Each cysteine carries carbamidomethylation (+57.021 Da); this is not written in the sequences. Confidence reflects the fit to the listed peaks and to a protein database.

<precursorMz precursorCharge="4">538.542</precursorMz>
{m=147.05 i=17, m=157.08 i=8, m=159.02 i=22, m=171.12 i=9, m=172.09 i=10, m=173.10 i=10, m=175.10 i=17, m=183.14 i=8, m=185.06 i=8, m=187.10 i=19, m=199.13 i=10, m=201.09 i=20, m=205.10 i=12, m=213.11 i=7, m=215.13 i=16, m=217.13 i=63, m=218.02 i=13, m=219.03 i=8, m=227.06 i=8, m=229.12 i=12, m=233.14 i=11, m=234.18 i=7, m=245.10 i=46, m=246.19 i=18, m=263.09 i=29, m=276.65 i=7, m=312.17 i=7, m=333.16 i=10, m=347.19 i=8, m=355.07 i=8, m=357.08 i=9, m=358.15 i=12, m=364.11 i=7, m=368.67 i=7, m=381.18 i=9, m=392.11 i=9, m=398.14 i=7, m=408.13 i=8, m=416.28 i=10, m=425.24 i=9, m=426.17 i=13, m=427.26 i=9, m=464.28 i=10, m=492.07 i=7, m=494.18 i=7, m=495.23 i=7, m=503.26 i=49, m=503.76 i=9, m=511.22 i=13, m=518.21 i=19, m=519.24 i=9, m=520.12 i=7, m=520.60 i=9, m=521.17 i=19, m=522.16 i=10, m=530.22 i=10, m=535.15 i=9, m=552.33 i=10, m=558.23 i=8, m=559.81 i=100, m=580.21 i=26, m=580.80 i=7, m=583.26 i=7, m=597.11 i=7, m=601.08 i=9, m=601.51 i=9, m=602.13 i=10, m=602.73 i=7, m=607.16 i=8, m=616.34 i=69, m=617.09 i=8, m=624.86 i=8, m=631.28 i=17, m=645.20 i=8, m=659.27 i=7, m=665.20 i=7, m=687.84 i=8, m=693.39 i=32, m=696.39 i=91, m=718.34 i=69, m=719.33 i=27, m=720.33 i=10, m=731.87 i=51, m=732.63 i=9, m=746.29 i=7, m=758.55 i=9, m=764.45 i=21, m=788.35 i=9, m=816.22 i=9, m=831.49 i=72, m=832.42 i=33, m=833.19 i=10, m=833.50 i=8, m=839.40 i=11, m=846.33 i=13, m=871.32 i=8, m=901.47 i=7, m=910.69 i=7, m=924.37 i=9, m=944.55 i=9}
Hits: no confident match
Observed mass: 2150.139 Da

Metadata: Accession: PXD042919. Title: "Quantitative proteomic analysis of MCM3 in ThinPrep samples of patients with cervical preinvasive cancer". Origin (species): Homo sapiens. Recorded for this sample: material: cervical cytology cells (ThinPrep liquid-based sample); method: Orbitrap Fusion Lumos, DDA. Peptides were produced with trypsin as the protease. Fragments were measured at unit resolution, so match them within 0.5 m/z.